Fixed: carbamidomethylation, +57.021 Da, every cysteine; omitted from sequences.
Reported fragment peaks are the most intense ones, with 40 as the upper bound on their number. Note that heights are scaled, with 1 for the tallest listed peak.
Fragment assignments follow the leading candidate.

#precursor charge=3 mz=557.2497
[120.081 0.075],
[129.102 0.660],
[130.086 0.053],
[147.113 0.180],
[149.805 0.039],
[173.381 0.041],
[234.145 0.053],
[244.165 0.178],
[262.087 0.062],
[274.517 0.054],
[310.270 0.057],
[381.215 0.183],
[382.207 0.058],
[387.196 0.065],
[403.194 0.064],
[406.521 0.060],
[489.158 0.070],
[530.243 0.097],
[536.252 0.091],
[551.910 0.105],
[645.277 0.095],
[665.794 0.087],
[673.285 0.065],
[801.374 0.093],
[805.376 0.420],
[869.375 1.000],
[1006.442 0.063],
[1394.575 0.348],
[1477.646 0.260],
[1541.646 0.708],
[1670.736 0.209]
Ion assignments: 147.113 y1+ +K, 234.145 y2+ +S, 381.215 y3+ +F, 869.375 y7+, 1006.442 y8+ +H, 1394.575 y11+ +MEQ, 1541.646 y12+ +F, 536.252 b4+, 801.374 b6+ +QH, 645.277 b10++, 129.102 y1-H2O+, 130.086 y1-NH3+, 805.376 y7-CH4SO+, 1477.646 y12-CH4SO+, 120.081 immonium F
Proposed peptide: KFMEQHPEM[+15.9949]DFSK
How sure: near certain, 99%
Molecular formula: C73H108N18O23S2
Backbone bonds with an ion: 8 of 12
Observed mass: 1668.727 Da

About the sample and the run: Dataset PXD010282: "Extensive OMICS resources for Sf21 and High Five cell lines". The study's record names Spodoptera frugiperda and Trichoplusia ni. Recorded for this sample: strain: High Five; material: cells; extract: tryptic peptides, high pH reversed-phase prefractionated; method: MaxQuant Andromeda peak list, HCD FTMS. The protease used was trypsin. Fragment peaks have been charge-reduced to 1+ wherever their charge could be determined.